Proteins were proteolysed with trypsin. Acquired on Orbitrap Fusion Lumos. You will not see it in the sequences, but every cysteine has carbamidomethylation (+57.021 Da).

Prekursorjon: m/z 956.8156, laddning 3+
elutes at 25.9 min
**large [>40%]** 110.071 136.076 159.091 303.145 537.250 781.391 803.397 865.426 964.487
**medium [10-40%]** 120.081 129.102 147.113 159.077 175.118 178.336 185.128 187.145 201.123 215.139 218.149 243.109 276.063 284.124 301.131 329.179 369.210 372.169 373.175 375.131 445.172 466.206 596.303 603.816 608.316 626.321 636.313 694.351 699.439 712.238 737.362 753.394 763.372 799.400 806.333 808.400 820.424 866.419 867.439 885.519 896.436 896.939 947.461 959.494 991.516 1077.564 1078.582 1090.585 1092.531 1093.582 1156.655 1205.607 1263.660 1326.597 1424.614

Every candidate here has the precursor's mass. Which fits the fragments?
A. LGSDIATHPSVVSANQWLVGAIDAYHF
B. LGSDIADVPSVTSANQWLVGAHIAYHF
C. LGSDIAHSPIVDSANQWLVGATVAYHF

LGSDIAHSPIVDSANQWLVGATVAYHF, listed as C. Matching b and y ions: 4 for A, 4 for B and 19 for C.

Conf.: high
Marked peaks: imm. H (110.07), imm. F (120.08), imm. Y (136.08), internal-SA (159.08), imm. W (159.09), internal-IA (185.13), internal-TV (201.12), internal-NQ (243.11), internal-YH (301.13), y_2 (303.15), internal-VGAT (329.18), internal-AYH (372.17), b_4 (373.18), y_3 (466.21), y_4 (537.25), y_5 (636.31), b_7 (694.35), y_6 (737.36), y_13^2+ (753.39), b_8-H2O (763.37), b_8 (781.39), b_16^2+ (803.40), y_7 (808.40), y_8 (865.43), b_17^2+ (896.44), b_17^2+ M+1 (896.94), y_9 (964.49), b_10 (991.52), y_10 (1077.56), b_11 (1090.59), b_12 (1205.61), y_11 (1263.66)